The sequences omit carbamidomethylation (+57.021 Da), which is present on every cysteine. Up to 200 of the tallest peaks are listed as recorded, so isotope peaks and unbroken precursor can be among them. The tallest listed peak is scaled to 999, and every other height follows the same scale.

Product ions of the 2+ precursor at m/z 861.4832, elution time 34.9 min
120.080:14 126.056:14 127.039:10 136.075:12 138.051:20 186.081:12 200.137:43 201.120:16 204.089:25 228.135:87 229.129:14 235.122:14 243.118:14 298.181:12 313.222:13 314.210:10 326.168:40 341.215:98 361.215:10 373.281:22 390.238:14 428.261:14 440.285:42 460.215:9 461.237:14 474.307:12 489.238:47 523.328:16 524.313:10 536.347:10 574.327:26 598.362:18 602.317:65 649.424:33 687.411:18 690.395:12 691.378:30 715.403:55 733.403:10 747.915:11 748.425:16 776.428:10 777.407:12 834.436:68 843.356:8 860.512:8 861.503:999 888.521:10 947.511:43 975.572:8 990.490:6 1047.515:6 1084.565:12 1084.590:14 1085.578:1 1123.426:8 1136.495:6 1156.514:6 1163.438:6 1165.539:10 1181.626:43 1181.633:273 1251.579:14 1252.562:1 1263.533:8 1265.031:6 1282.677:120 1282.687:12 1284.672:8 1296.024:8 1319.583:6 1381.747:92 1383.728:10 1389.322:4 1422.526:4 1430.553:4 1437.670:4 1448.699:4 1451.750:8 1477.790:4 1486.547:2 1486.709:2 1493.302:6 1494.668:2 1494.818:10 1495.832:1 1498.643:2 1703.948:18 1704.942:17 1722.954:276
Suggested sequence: NLIVTPHIGSSEISVR - confident
Mods: none
Elemental formula: C75H128N22O24
Calculated monoisotopic mass: 1720.9472 Da
Precursor error: +2.7 ppm
Matched intensity: 25%
Protein: Glyoxylate reductase/hydroxypyruvate reductase (A0A1Z5L9F8)
Order taken from the database: N1-L2, S10-E12, S14-R16
Peak assignments: 361.215 -> y3+ | 474.307 -> y4+ | 777.407 -> y7+ | 834.436 -> y8+ | 947.511 -> y9+ | 1084.565 -> y10+ | 1181.626 -> y11+ | 1282.677 -> y12+ | 1381.747 -> y13+ | 691.378 -> y13++ | 1494.818 -> y14+ | 747.915 -> y14++ | 228.135 -> b2+ | 341.215 -> b3+ | 440.285 -> b4+ | 888.521 -> b8+ | 1477.790 -> y14-NH3+ | 523.328 -> b5-H2O+ | 524.313 -> b5-NH3+ | 200.137 -> a2+ | 313.222 -> a3+ | 1495.832 -> y14+ M+1

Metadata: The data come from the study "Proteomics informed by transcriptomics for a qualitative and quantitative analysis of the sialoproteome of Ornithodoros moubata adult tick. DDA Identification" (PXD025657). The origin of the sample is Ornithodoros moubata. Experimental condition: material: saliva; time: adult. Protease: trypsin. Mass spectrometer used: TripleTOF 6600.